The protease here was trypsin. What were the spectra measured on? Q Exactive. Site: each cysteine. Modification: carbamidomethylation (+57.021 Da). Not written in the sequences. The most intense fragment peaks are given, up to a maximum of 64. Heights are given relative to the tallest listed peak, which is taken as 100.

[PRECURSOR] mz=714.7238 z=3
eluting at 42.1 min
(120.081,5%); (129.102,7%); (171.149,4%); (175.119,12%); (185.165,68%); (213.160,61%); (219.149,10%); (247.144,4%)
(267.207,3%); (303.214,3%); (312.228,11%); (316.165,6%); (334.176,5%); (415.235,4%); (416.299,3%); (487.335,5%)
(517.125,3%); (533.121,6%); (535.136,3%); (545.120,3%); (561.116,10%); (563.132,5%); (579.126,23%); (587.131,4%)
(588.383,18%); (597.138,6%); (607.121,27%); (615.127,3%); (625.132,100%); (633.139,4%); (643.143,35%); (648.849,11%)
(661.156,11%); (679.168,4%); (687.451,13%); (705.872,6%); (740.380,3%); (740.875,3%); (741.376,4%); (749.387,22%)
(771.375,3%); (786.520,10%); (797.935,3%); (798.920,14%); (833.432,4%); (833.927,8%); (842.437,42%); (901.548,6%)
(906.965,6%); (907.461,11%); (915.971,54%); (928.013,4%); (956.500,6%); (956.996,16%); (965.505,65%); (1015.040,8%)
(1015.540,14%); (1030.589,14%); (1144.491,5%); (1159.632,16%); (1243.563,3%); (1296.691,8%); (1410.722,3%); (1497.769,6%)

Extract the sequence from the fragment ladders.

Given a precursor m/z of 714.7238 and a charge of 3+, the neutral mass equals 2141.150 Da.

In the y series, reading runs from the C-terminus and begins at water plus a proton (19.018):
y1 175.119: +156.101 = R
y2 303.214: +128.095 = K
y3 416.299: +113.085 = L/I
y4 487.335: +71.036 = A
y5 588.383: +101.048 = T
y6 687.451: +99.068 = V
y7 786.520: +99.069 = V
y8 901.548: +115.028 = D
y9 1030.589: +129.041 = E
y10 1159.632: +129.043 = E
y11 1296.691: +137.059 = H
y12 1410.722: +114.031 = N
y13 1497.769: +87.047 = S
Taking the last y ion from MH+ leaves 644.39 = a gap, not read here

The b-ion series, read from the N-terminus, with a start of 1.007 (one proton):
b2 213.160: +212.153 = a mass that would fit L/I + V
b3 312.228: +99.068 = V

Across the two ladders, b 312.228 to the complement of y 1497.769: 333.17 = a mass that would fit F + W

Combined: [gap 212.153]V[gap 333.17]SNHEEDVVTALKR. These steps give only the mass of each gap. Each L may be isoleucine.

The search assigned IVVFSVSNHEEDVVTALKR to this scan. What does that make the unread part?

The gap of 212.153 is IV, calculated 212.152.
The gap of 333.17 is FSV, calculated 333.169.
Calculated mass 2141.148 Da; observed 2141.150 Da.

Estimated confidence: secure
Peak annotations:
120.081,imm. F
175.119,y1
185.165,a2
213.160,b2
219.149,internal VF-CO
247.144,internal VF
303.214,y2
312.228,b3
316.165,internal VFS-H2O
334.176,internal VFS
416.299,y3
487.335,y4
588.383,y5
648.849,y11^2+
687.451,y6
705.872,y12^2+
740.380,y13-H2O^2+
740.875,y13-NH3^2+
741.376,y13-NH3^2+ iso1
749.387,y13^2+
786.520,y7
798.920,y14^2+
833.432,y15-H2O^2+
833.927,y15-NH3^2+
842.437,y15^2+
901.548,y8
906.965,y16-H2O^2+
907.461,y16-NH3^2+
915.971,y16^2+
956.500,y17-H2O^2+
956.996,y17-NH3^2+
965.505,y17^2+
1015.040,y18^2+
1015.540,y18^2+ iso1
1030.589,y9
1159.632,y10
1296.691,y11
1410.722,y12
1497.769,y13